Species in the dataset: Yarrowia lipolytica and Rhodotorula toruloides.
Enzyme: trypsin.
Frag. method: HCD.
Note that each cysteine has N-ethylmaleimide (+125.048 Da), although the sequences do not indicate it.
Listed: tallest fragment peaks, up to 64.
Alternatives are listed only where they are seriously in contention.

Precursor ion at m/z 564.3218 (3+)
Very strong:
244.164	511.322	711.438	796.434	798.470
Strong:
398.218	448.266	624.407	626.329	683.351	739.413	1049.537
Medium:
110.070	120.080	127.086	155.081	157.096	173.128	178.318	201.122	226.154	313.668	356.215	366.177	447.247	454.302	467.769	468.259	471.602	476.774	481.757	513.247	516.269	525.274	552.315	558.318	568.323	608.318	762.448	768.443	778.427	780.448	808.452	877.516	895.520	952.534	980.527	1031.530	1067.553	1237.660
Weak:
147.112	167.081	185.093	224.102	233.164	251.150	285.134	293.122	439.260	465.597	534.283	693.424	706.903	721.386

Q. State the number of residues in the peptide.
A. The peptide has 16 residues.

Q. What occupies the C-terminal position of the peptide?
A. Lysine, written K.

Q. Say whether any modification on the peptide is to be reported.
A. Modifications to report: none.

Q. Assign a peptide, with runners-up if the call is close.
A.
- IFHIDIGPSSLGPLPK 99%

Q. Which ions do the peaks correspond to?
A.
ion	m/z
y1 +K	147.112
y2 +P	244.164
y4 +PL	454.302
y5 +G	511.322
y6 +L	624.407
y7 +S	711.438
y8 +S	798.470
y9 +P	895.520
y9++	448.266
y10++ +G	476.774
b3 +IFH	398.218
b5 +ID	626.329
b5++	313.668
b6 +I	739.413
b7 +G	796.434
b8++ +P	447.247
b9 +S	980.527
b10 +S	1067.553
b10++	534.283
b12 +LG	1237.660
y2-H2O	226.154
y7-H2O	693.424
y9-H2O	877.516
y9-H2O++	439.260
y10-H2O++	467.769
y10-NH3++	468.259
y14-H2O++	706.903
b5-H2O	608.318
b7-H2O	778.427
b9-H2O++	481.757
b10-H2O	1049.537
b10-H2O++	525.274
a2	233.164
a7	768.443
p-H2O+++	558.318
internal GP-CO	127.086
internal GP	155.081
internal PS-CO	157.096
internal PS-H2O	167.081
internal SL-CO	173.128
internal PS	185.093
internal SL	201.122
internal HI	251.150
internal FH	285.134
internal HID	366.177
internal FHID	513.247
H immonium	110.070
F immonium	120.080

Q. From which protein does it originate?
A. BY PROTMAP: gi|342318978|gb|EGU10930.1| Proteophosphoglycan ppg4 [Rhodotorula glutinis ATCC 204091] (FGENESH: predicted gene_14.214, A0A0K3CPA3, Rhodotorula toruloides), residues 695 to 710 (shared; other genes: 2).